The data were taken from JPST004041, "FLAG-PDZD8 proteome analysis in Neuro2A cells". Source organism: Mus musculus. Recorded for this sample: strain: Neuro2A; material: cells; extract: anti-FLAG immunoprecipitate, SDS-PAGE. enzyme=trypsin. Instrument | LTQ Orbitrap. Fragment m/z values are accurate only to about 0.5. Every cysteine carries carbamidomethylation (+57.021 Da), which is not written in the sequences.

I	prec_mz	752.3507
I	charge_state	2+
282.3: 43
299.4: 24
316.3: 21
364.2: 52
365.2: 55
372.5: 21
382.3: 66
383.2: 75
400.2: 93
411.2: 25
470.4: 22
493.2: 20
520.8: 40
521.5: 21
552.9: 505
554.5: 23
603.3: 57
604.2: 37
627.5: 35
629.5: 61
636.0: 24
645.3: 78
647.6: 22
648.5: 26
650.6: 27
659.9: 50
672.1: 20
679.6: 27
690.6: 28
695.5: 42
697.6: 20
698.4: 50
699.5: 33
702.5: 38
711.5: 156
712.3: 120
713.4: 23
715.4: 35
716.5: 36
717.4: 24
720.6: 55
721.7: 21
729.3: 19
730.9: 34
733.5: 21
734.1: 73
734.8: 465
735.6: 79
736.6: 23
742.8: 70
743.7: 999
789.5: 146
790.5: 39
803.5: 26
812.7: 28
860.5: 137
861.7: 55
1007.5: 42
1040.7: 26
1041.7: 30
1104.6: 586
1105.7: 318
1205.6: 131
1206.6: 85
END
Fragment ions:
411.2	y(3)
629.5	y(5)
789.5	y(6)
860.5	y(7)
1007.5	y(8)
1104.6	y(9)
552.9	y(9)++
1205.6	y(10)
659.9	y(11)++
400.2	b(4)
715.4	b(7)
282.3	b(3)-NH3
382.3	b(4)-H2O
383.2	b(4)-NH3
627.5	b(6)-NH3
697.6	b(7)-H2O
698.4	b(7)-NH3
743.7	p-H2O++
790.5	y(6) M+1
861.7	y(7) M+1
1105.7	y(9) M+1
1206.6	y(10) M+1
Plausible peptides:
  QGLTPFACAM[+15.9949]TYK: 99%
Calculated monoisotopic mass: 1502.6898 Da
Explained intensity: 63%
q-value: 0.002
Organism: Mus musculus
Observed mass: 1502.687 Da
Residues the ladder does not order: Q1-G2, A9-M10, T11-K13